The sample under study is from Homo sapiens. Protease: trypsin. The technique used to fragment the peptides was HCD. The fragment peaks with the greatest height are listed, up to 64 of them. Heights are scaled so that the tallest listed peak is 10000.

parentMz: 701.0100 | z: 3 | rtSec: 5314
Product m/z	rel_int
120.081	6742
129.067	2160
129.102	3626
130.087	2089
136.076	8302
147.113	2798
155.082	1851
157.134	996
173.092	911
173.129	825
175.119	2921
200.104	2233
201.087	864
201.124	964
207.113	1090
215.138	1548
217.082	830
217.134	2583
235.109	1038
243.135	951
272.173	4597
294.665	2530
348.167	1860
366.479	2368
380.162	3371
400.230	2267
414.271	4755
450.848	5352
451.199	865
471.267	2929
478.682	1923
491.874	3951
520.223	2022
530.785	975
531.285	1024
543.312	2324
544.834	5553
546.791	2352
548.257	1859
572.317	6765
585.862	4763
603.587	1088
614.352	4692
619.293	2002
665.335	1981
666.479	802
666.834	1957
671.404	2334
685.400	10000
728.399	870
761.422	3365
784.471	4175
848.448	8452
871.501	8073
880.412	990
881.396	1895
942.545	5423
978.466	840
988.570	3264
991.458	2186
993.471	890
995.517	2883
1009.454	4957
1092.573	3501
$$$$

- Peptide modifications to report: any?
  Yes; deamidation on Q16.

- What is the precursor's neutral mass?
  2100.008 Da, from (m/z − 1.00728) × 3.

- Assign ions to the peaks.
  imm F 120.081, b2 129.067, y1-H2O 129.102, y1-NH3 130.087, y1 147.113, b3 200.104, y4 414.271, y5 543.312, y10++ 546.791, y6 614.352, y7 761.422, y8 848.448, b9 880.412, y18-NH3++ 978.466, b10-H2O 991.458, y9 995.517, b10 1009.454, y10 1092.573

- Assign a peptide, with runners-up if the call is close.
  GAALDVHESEPFSFAQ(deam)GPLK
Confidence in the match: fairly high

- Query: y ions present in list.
  y1, y4, y5, y6, y7, y8, y9 and y10.

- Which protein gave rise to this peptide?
  C-terminal-binding protein 2 (CTBP2, P56545), residues 292 to 311.

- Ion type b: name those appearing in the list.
  b2, b3, b9 and b10.